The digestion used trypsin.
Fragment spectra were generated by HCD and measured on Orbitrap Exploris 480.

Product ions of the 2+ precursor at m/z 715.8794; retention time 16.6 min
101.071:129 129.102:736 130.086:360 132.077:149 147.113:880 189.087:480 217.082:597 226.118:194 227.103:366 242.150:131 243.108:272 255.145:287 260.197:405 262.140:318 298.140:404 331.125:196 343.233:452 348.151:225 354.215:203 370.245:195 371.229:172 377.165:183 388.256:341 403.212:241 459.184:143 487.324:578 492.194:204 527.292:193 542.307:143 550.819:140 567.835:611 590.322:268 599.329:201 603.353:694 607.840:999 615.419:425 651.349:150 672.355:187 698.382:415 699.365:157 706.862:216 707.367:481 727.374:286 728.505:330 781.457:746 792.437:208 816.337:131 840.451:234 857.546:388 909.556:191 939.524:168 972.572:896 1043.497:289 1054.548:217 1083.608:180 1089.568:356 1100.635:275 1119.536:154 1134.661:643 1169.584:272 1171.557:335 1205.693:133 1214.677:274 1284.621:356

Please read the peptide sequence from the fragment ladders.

Precursor m/z = 715.8794, charge = 2+, neutral mass = 1429.744 Da.

Beginning at water plus a proton (19.018), read the y ions from the C-terminus:
y1 147.113: +128.095 = K
y2 260.197: +113.084 = L/I
y3 388.256: +128.059 = Q
y4 487.324: +99.068 = V
y5 615.419: +128.095 = K
y6 728.505: +113.086 = L/I
y7 857.546: +129.041 = E
y8 972.572: +115.026 = D
y9 1100.635: +128.063 = Q
y10 1214.677: +114.042 = N
MH+ - last y ion: 216.07 = a gap that may be C + L/I, or D + T, or E + S (this step gives no order)

Starting from a proton (1.007), the b series reads from the N-terminus:
b2 217.082: +216.075 = a gap that may be C + L/I, or D + T, or E + S (this step gives no order)
b3 331.125: +114.043 = N
b4 459.184: +128.059 = Q
b ion 816.337: +357.153 = residues left unassigned
b ion 1043.497: +227.160 = a gap that may be K + V (this step gives no order)
b ion 1171.557: +128.060 = Q
End of the b ladder to MH+ - H2O: 241.18 = a gap that may be K + L/I (this step gives no order)

What the steps support is (216.075 Da)NQDELKVQLK; they leave the rest open. I and L are not distinguished.

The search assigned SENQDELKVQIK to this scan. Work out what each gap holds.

SE accounts for the 216.075 gap (calc. 216.075).
Total: 1429.741 Da calculated, 1429.744 Da from the precursor.

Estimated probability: 99%
Interpreted peaks:
101.071,imm(Q)
129.102,y1-H2O
130.086,y1-NH3
147.113,y1
189.087,a2
217.082,b2
242.150,int QI
243.108,int NQ
260.197,y2
331.125,b3
370.245,y3-H2O
371.229,y3-NH3
388.256,y3
459.184,b4
487.324,y4
542.307,y9-NH3++
550.819,y9++
599.329,y10-NH3++
607.840,y10++
615.419,y5
672.355,y11++
707.367,p-NH3++
728.505,y6
816.337,b7
857.546,y7
972.572,y8
1043.497,b9
1083.608,y9-NH3
1100.635,y9
1171.557,b10
1214.677,y10
Likely also present: GRVVDAEIVDDDK, 2+, precursor 715.86. Ions: y2 262.140, y3 377.165, y4 492.194, b5 527.292, b7 727.374, b8 840.451, b9 939.524, b10 1054.548, b11 1169.584